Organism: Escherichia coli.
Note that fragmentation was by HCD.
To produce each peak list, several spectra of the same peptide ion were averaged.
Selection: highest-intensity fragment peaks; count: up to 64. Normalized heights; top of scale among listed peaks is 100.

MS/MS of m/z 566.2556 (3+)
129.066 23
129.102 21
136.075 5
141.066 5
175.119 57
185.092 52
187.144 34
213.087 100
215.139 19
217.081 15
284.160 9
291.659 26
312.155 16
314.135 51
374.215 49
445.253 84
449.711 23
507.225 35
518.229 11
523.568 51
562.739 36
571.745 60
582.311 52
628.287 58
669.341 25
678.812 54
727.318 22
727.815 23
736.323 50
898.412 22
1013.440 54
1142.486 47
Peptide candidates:
1) GAPDTLEDDNSHAAQR 99%
Elemental formula: C67H105N23O29 | Intensity explained: 94%
Explained peaks: 213.087 int(PD), 445.253 y_4, 571.745 y_10^2, 628.287 y_11^2, 175.119 y_1, 678.812 y_12^2, 1013.440 y_9, 582.311 y_5, 185.092 int(PD-28), 314.135 int(PDT), 523.568 y_14^3, 736.323 y_13^2, 374.215 y_3, 1142.486 y_10, 562.739 y_10-18^2, 507.225 y_9^2, 187.144 int(TL-28), 291.659 y_5^2, 669.341 y_6, 727.815 y_13-17^2, 129.066 b_2, 449.711 y_8^2, 727.318 y_13-18^2, 898.412 y_8, 215.139 int(TL), 217.081 int(DT)